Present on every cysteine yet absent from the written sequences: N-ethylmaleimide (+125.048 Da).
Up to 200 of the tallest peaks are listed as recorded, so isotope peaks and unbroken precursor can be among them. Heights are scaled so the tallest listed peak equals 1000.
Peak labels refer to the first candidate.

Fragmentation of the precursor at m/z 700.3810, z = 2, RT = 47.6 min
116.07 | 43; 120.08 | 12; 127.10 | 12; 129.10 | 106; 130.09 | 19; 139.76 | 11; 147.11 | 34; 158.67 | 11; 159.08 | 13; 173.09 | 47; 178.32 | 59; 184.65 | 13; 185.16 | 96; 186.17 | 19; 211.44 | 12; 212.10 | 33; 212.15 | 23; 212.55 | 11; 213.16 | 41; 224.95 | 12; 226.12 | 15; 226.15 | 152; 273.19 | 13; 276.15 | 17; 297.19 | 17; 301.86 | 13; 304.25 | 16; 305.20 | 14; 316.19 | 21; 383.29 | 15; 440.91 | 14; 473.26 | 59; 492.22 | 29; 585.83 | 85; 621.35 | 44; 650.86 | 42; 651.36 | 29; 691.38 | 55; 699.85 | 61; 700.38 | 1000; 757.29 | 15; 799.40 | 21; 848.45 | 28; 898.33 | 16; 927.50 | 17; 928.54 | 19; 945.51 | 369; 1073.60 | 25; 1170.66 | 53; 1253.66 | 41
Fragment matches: y(1)+ (147.11) | y(2)+ (276.15) | y(7)+ (848.45) | y(8)+ (945.51) | y(8)++ (473.26) | y(9)+ (1073.60) | y(10)+ (1170.66) | y(10)++ (585.83) | y(11)++ (621.35) | b(2)+ (159.08) | b(12)+ (1253.66) | y(1)-H2O+ (129.10) | y(1)-NH3+ (130.09) | y(8)-H2O+ (927.50) | b(3)-H2O+ (212.10) | b(7)-H2O++ (316.19) | precursor-H2O++ (691.38) | precursor++ (700.38) | internal-PQ (226.12) | internal-PK (226.15) | internal-APK (297.19) | immonium F (120.08)
Plausible peptides:
#1 ASAPKPPQFSLEK | very high
Formula: C64H102N16O19
Cleavages seen: 7 of 12
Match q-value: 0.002
From protein: histidinol-phosphate transaminase (FGENESH: predicted gene_3.420, A0A0K3CB42)
Protein positions: 4-16
Precursor neutral mass: 1398.747 Da
Order not shown by the fragments: A1-S2, P7-L11

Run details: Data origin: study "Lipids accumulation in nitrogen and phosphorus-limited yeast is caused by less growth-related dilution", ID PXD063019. Species listed for the study: Yarrowia lipolytica and Rhodotorula toruloides. Experimental condition: strain: IFO0880; material: cells; method: label-free data-dependent acquisition, Orbitrap Fusion Lumos. Protease used: trypsin. Fragmentation was done with HCD.